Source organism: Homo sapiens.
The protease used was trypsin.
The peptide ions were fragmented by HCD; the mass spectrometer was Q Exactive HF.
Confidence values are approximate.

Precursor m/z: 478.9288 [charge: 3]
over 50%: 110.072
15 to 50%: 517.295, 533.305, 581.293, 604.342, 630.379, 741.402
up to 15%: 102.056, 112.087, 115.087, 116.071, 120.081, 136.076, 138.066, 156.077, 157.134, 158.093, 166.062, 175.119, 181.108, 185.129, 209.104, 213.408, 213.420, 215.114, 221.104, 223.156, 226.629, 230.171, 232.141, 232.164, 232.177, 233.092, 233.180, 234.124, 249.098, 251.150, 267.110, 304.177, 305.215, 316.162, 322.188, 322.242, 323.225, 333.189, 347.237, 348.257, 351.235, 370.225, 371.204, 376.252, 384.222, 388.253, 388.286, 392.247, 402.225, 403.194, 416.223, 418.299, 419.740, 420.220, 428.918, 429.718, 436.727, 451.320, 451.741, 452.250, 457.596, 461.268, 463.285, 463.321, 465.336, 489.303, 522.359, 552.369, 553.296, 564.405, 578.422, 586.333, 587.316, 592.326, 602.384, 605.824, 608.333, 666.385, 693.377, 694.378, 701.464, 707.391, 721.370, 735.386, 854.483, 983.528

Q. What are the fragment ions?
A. 175.12 y1, 232.14 y2, 333.19 y3, 420.22 y4, 533.31 y5, 604.34 y6, 741.40 y7, 371.20 y7++, 854.48 y8, 983.53 y9, 452.25 b1, 581.29 b2, 694.38 b3, 416.22 b4++, 451.74 b5++, 158.09 y1-NH3, 215.11 y2-NH3, 316.16 y3-NH3, 403.19 y4-NH3, 586.33 y6-H2O, 587.32 y6-NH3, 517.30 b2-CH4SO, 630.38 b3-CH4SO, 553.30 a2, 666.39 a3, 457.60 precursor-CH4SO+++, 157.13 int. AL-CO, 181.11 int. HA-CO, 185.13 int. AL, 209.10 int. HA, 223.16 int. LH-CO, 251.15 int. LH, 322.19 int. LHA, 102.06 imm(E), 110.07 imm(H), 112.09 imm(R-NH3), 305.22 intact tag

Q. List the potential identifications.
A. [TMTpro]-M[Oxidation]ELHALSTGR
Confidence: 0.99
Other contenders: nothing close

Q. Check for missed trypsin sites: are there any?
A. No.